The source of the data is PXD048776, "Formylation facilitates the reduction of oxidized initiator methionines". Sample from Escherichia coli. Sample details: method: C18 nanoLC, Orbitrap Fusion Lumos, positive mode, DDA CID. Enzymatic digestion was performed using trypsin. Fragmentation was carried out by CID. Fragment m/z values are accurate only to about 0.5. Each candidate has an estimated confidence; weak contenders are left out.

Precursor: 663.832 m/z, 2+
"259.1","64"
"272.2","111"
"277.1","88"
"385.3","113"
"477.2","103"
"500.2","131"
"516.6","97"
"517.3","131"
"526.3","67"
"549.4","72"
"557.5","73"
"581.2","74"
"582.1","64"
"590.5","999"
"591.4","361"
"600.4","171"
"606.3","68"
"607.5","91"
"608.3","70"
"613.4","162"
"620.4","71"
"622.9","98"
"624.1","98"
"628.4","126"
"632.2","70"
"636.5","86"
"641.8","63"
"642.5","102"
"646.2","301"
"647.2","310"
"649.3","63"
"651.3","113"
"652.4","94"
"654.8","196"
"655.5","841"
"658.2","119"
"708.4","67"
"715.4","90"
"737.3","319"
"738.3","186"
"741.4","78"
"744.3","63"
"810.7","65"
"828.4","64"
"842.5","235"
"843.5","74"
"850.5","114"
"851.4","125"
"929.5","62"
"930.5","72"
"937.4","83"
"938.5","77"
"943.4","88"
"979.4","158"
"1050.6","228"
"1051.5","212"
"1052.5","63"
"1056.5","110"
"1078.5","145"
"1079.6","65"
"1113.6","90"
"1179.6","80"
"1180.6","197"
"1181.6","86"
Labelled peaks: y2-H2O at 259.1, y2 at 277.1, y4 or b4 at 477.2, b5 or b10^2+ at 590.5, parent-H2O^2+ at 654.8, y6 at 737.3, y6 isotope at 738.3, y7 or b7 at 850.5, y8-H2O at 929.5, b8 at 937.4, b9 at 1050.6, b10 at 1179.6
Likeliest peptide: HIEPLPYSLEE
Probability: 0.99
Elemental formula: C61H91N13O20
Monoisotopic mass: 1325.6503 Da
Backbone bonds with an ion: 4 of 10
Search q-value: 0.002
Protein's organism: Escherichia coli
Neutral mass: 1325.649 Da
Order not shown by the fragments: H1-L5, P6-S8